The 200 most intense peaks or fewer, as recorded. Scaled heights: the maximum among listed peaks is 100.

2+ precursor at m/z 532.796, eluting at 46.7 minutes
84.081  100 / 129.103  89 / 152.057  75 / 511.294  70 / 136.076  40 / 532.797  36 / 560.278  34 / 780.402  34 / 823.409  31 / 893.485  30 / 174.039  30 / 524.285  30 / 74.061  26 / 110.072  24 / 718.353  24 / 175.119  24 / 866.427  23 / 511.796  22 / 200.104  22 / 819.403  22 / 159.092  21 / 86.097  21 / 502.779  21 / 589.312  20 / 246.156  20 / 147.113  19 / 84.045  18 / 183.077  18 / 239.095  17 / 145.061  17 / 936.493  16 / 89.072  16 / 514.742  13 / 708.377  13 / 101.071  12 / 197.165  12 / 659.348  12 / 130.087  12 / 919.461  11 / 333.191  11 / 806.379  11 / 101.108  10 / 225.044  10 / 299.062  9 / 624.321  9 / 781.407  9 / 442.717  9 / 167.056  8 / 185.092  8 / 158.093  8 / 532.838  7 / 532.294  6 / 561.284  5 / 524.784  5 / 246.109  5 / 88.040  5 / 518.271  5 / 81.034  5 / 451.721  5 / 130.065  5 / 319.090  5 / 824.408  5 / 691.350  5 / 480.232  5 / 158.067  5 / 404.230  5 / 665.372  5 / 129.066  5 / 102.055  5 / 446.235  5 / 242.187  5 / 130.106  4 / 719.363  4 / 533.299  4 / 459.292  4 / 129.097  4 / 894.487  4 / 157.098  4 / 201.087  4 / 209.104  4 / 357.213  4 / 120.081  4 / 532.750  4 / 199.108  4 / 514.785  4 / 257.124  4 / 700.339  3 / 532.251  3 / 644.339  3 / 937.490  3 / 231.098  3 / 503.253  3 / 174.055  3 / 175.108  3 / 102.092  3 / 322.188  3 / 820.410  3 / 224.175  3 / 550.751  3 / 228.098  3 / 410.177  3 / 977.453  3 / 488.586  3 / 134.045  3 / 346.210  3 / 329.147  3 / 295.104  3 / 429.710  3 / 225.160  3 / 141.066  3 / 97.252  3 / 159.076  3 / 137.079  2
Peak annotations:
| m/z | ion |
|---|---|
| 175.119 | y1 |
| 322.188 | y2 |
| 708.377 | y5 |
| 823.409 | y6 |
| 936.493 | y7 |
| 242.187 | b2 |
| 357.213 | b3 |
| 158.093 | y1-17 |
| 691.350 | y5-17 |
| 806.379 | y6-17 |
| 919.461 | y7-17 |
| 224.175 | b2-18 |
| 225.160 | b2-17 |
| 101.108 | a1 |
| 524.285 | prec-17^2 |
| 532.797 | prec^2 |
| 74.061 | Imm-T |
| 84.081 | Imm-K-17 |
| 86.097 | Imm-L/I |
| 88.040 | Imm-D |
| 120.081 | Imm-F |
| 524.784 | prec-17^2+i |
| 533.299 | prec^2+i |
| 824.408 | y6+i |
| 937.490 | y7+i |
Putative IDs:
- KLDNTK[+43.0058]FR [0.75]
Neutral mass: 1063.577 Da

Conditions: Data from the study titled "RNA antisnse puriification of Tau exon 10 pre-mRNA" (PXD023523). Sample species: Homo sapiens. The sample: strain: SH-SY5Y; material: cells; genotype: stably expressing Tau minigene; treatment: GAPDH mRNA probe pull-down (control); extract: RNA antisense purification after UV crosslinking. Cleavage enzyme: trypsin. Mass spectrometer: Q Exactive HF. Fragmentation method: HCD.